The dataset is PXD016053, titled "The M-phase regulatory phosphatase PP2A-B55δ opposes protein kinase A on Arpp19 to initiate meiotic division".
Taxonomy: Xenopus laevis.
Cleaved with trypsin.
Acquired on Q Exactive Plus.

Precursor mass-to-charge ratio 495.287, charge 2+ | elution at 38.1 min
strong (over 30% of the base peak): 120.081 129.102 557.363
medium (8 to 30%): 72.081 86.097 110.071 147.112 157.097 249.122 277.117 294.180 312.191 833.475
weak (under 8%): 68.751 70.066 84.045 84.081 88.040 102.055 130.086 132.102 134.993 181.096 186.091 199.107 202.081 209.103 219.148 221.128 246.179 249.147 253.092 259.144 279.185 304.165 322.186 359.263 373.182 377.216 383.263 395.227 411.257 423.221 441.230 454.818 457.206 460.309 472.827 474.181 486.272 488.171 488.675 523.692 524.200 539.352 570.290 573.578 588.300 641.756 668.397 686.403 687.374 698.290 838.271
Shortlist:
1. GVFEPTLVK (0.99)
Monoisotopic mass: 988.5593 Da
Explained intensity: 84%
Backbone bonds with an ion: 7 of 8
Measured neutral mass: 988.559 Da
Assigned peaks:
mz,ion
70.07,P immonium
72.08,V immonium
84.05,E-H2O immonium
84.08,K-NH3 immonium
86.10,L/I immonium
102.06,E immonium
120.08,F immonium
129.10,a2
130.09,y1-NH3
147.11,y1
157.10,b2
181.10,int PT-H2O
199.11,int PT
246.18,y2
249.12,int FE-CO
277.12,int FE
279.19,y5++
294.18,int PTL-H2O
304.17,b3
312.19,int PTL
359.26,y3
411.26,int PTLV
441.23,int EPTL
460.31,y4
539.35,y5-H2O
557.36,y5
668.40,y6-H2O
686.40,y6
833.48,y7